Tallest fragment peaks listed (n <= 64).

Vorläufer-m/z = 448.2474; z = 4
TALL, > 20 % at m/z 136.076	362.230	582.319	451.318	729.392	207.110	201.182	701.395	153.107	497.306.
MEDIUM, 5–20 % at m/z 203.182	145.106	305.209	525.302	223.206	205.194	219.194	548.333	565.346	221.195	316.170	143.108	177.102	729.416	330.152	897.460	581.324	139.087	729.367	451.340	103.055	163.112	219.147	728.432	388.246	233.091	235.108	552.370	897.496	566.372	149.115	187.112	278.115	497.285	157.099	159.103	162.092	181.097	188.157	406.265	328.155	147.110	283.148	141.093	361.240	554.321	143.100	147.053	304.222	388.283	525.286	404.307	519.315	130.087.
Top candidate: [+304.2054]-GYGFVSFYNK[+304.2054] 0.99
Modifications: an iTRAQ 8-plex tag on the N-terminus and an iTRAQ 8-plex tag on K10; Formula: C72[13C]14H124N18[15N]2O21; Monoisotopic mass: 1788.9660 Da; Intensity explained: 47%; Bonds covered: 6 of 9
Interpreted peaks:
  136.08 imm(Y)
  235.11 internal-SF
  278.12 internal-YN
  362.23 b1
  451.32 y1
  497.31 a2
  525.30 b2
  548.33 y2-NH3
  554.32 a3
  582.32 b3
  701.40 a4
  728.43 y3
  729.39 b4
  897.46 b6-H2O

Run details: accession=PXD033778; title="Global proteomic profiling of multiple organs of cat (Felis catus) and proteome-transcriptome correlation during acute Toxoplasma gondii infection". The analysed material came from Felis catus. The protease here was trypsin. MS used: TripleTOF 5600.